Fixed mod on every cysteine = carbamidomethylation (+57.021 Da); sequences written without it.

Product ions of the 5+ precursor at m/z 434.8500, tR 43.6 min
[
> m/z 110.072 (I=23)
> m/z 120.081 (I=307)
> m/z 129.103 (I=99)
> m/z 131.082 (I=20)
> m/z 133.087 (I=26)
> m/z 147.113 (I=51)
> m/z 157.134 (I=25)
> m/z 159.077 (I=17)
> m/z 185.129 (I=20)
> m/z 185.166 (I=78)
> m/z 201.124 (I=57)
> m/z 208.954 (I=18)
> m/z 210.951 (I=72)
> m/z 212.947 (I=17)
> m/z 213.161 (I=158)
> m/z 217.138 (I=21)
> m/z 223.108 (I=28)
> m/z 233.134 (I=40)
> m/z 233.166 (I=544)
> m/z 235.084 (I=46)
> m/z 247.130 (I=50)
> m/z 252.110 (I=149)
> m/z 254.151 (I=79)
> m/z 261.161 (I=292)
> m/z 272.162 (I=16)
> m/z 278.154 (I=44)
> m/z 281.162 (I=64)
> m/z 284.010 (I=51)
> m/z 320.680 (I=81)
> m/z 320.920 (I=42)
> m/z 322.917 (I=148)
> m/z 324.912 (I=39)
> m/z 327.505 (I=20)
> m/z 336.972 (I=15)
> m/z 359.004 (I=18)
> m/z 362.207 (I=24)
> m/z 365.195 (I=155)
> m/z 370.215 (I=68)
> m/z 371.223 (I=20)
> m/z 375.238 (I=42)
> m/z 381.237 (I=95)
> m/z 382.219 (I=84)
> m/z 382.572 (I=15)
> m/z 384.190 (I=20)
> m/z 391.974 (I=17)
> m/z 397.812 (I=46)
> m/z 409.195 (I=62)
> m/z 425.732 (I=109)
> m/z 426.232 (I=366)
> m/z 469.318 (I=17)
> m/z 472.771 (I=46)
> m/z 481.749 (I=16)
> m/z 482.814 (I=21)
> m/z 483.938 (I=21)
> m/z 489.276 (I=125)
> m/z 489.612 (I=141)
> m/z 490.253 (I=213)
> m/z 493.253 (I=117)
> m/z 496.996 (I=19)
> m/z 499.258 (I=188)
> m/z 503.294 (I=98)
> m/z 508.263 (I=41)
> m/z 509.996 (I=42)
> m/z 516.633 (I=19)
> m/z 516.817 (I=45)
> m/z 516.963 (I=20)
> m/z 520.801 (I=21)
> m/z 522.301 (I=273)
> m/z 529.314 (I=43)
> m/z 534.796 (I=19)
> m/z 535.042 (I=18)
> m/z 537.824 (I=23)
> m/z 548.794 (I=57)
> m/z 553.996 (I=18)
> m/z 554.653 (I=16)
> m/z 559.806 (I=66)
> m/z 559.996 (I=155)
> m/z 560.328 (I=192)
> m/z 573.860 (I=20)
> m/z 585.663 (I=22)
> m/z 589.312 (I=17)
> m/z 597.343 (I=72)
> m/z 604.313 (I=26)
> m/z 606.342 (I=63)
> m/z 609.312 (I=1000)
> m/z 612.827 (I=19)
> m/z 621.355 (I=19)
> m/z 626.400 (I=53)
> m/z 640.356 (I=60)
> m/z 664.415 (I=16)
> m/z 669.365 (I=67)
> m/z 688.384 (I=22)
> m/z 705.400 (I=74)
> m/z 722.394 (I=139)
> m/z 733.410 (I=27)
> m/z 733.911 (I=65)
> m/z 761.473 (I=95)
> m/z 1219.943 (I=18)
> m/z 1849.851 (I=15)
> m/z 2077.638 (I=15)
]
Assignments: y3 at 375.238, y4 at 503.294, y5 at 640.356, y5^2 at 320.680, y6^2 at 370.215, y8^2 at 499.258, y9^2 at 548.794, y10^2 at 612.827, y11^2 at 669.365, y12^2 at 733.410, y12^3 at 489.276, y13^3 at 522.301, y14^3 at 559.996, b2 at 252.110, b3 at 365.195, b4 at 493.253, b4^2 at 247.130, b5 at 606.342, b6 at 705.400, b9^2 at 537.824, y6-NH3 at 722.394, y7-H2O^2 at 425.732, y8-H2O^2 at 490.253, y10-NH3^2 at 604.313, b2-NH3 at 235.084, b5-NH3 at 589.312, b6-NH3 at 688.384, b9-NH3^2 at 529.314, int. QLVK at 469.318, immonium H at 110.072, y12^3 13C at 489.612, y14^3 13C at 560.328
Interpretation: NHIQLVKLQVEEVHQLSR
Confidence: 99%
PTMs: none | Chemical formula: C95H160N30O28 | Backbone bonds with an ion: 13 of 17 | Protein match: Diablo IAP-binding mitochondrial protein (DIABLO, Q9NR28) | Taxon: Homo sapiens | Measured neutral mass: 2169.214 Da | Order not fixed by the main ion series: N1-H2, L16-R18

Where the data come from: Species sampled: Homo sapiens. Enzyme used for proteolysis: trypsin. The fragments were produced by HCD.